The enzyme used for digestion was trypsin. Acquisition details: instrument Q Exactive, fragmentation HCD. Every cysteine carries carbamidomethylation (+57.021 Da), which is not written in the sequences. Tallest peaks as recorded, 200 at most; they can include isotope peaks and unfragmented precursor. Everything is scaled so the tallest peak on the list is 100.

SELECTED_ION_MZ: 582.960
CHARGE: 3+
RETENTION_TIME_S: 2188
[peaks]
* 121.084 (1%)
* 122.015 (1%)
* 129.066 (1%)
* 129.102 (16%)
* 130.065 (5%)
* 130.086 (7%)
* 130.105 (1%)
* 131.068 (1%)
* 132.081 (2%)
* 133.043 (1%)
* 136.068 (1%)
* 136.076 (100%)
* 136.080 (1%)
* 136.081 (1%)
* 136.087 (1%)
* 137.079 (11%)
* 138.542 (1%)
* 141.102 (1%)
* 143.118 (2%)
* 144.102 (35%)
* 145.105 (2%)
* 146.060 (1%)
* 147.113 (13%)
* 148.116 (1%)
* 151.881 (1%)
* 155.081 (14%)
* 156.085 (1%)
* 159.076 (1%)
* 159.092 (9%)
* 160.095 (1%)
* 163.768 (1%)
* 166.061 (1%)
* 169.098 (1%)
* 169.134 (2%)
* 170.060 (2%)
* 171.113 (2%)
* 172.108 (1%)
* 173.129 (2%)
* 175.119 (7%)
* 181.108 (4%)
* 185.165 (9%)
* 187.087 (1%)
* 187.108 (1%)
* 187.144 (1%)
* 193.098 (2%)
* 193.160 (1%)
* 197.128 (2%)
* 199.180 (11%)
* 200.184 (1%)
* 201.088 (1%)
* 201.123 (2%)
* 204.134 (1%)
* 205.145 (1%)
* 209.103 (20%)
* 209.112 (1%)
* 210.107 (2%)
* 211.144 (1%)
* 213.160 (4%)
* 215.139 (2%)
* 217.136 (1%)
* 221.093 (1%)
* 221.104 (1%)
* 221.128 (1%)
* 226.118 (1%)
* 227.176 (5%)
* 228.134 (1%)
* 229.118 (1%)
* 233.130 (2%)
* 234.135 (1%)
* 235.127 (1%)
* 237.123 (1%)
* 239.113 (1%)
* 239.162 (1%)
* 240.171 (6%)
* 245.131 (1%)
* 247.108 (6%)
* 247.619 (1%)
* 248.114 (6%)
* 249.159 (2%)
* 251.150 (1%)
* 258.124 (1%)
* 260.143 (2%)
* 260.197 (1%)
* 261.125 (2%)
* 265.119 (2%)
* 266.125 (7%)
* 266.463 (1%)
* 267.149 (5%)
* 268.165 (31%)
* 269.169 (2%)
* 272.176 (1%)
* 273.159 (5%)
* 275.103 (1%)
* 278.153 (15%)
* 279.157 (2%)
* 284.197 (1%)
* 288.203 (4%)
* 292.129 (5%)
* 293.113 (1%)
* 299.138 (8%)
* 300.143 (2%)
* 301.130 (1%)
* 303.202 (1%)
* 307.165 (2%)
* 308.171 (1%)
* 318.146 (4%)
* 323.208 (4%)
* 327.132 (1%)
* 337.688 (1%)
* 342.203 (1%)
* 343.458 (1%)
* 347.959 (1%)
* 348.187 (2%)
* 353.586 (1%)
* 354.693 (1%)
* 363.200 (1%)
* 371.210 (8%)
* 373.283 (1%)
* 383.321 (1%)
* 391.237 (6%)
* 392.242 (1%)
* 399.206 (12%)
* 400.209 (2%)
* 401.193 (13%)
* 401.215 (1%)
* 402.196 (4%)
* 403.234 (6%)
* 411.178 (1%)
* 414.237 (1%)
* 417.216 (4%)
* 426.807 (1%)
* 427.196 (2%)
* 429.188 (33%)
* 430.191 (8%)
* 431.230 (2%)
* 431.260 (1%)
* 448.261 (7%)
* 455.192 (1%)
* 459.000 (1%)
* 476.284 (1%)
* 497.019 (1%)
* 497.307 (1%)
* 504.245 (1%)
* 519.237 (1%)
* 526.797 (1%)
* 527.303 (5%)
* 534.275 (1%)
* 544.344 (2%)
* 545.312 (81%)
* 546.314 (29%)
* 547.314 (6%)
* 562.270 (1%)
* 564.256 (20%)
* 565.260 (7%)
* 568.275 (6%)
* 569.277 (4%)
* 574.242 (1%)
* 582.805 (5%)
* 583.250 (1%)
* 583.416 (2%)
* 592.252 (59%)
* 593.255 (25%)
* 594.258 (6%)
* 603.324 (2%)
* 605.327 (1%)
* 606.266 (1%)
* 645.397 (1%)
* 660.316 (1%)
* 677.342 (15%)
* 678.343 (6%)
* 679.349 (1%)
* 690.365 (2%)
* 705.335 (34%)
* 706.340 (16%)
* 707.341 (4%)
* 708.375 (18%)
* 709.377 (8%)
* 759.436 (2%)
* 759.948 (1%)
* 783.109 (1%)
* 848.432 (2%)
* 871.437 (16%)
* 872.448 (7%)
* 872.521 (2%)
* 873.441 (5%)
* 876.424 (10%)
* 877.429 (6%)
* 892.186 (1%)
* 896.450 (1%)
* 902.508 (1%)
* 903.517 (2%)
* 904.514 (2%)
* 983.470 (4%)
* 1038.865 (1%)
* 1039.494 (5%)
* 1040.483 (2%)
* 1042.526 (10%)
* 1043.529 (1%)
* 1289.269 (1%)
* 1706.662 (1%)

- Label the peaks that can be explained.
  129.102 (y(1)-H2O+) | 130.086 (y(1)-NH3+) | 130.105 (y(1)-H2O+ isotope) | 136.076 (immonium Y) | 147.113 (y(1)+) | 148.116 (y(1)+ isotope) | 251.150 (b(2)+) | 260.143 (y(2)-H2O+) | 261.125 (y(2)-NH3+) | 268.165 (internal PGL) | 269.169 (internal PGL isotope) | 273.159 (y(5)++) | 278.153 (y(2)+) | 279.157 (y(2)+ isotope) | 318.146 (internal YPG) | 354.693 (y(6)++) | 391.237 (y(3)+) | 392.242 (y(3)+ isotope) | 399.206 (internal PGLM) | 400.209 (internal PGLM isotope) | 431.230 (y(4)-NH3+) | 448.261 (y(4)+) | 545.312 (y(5)+) | 546.314 (y(5)+ isotope) | 547.314 (y(5)+ 2nd isotope) | 708.375 (y(6)+) | 709.377 (y(6)+ isotope) | 848.432 (a(7)+) | 871.437 (y(7)+) | 872.448 (y(7)+ isotope) | 876.424 (b(7)+) | 877.429 (b(7)+ isotope) | 1039.494 (b(8)+)

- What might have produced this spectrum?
  HIGYYIEYYPGLMK (very strong)

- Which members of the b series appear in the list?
  b2, b7 and b8.

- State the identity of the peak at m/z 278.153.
  At m/z 278.153: y(2)+, corresponding to the last 2 residues (MK), charge 1+.

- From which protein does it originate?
  Prepilin-type N-terminal cleavage/methylation domain-containing protein (Cthe_1104, A3DEF7, Acetivibrio thermocellus), residues 143 to 156.

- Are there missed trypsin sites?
  The peptide contains none.